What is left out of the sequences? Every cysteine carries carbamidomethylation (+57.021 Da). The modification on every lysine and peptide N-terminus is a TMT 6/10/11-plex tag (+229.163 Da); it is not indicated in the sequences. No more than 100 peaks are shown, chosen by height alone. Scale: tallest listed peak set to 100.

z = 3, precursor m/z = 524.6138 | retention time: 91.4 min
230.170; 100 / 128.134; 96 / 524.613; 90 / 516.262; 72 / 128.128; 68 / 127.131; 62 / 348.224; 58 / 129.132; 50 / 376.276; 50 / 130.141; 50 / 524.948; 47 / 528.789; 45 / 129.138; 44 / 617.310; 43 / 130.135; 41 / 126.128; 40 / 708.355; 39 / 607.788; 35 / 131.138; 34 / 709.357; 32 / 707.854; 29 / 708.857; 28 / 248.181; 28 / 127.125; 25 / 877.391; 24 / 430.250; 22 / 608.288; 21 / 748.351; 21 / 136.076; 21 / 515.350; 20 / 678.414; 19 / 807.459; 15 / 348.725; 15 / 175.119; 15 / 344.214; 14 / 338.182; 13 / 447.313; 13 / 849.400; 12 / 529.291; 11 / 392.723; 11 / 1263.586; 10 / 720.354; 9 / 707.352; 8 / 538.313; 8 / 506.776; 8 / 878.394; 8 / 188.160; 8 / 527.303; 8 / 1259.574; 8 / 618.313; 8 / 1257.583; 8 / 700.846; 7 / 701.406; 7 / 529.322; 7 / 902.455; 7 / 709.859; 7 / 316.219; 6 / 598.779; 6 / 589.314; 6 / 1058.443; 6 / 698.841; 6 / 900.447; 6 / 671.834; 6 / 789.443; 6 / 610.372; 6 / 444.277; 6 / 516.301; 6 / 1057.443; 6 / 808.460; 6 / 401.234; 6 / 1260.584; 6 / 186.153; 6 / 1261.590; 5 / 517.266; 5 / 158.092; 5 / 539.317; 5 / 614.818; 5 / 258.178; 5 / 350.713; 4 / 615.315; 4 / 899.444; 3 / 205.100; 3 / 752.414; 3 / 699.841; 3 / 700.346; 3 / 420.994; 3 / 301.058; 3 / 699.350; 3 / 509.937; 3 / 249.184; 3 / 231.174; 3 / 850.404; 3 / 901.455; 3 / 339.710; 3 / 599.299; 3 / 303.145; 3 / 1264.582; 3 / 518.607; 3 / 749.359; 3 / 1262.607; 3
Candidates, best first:
1. NGDTMEYRK (0.99)
Elemental formula: C61[13C]8H112N16[15N]2O21S
Calculated monoisotopic mass: 1570.8179 Da
Mass error: +1.0 ppm
Protein: Talin-1 (TLN1, Q9Y490)
Protein positions: 75-83
Protein's organism: Homo sapiens
Assignments: 230.17 whole tag, 128.13 reporter ion, 524.61 precursor^3+, 516.26 b3, 128.13 reporter ion, 127.13 reporter ion, 348.22 y3^2+, 129.13 reporter ion, 376.28 y1, 130.14 reporter ion, 524.95 precursor^3+ iso1, 528.79 y6^2+, 129.14 reporter ion, 617.31 b4, 130.14 reporter ion, 126.13 reporter ion, 131.14 reporter ion, 127.13 reporter ion, 877.39 b6, 748.35 b5, 136.08 imm. Y, 515.35 y2-17, 678.41 y3-17, 807.46 y4-17, 348.73 y3^2+ iso1, 344.21 b1, 849.40 a6, 529.29 y6^2+ iso1, 720.35 a5, 878.39 b6 iso1, 618.31 b4 iso1, 316.22 a1, 598.78 b8^2+, 589.31 a4, 808.46 y4-17 iso1, 401.23 b2, 517.27 b3 iso1, 614.82 y8^2+, 258.18 y2-17^2+, 615.32 y8^2+ iso1, 231.17 whole tag iso1, 850.40 a6 iso1, 339.71 y3-17^2+, 599.30 b4-18, 518.61 precursor-18^3+, 749.36 b5 iso1

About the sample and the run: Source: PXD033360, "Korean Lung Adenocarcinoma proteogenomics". The sample was prepared from Homo sapiens. The protease here was trypsin. Which instrument and fragmentation? Q Exactive and HCD.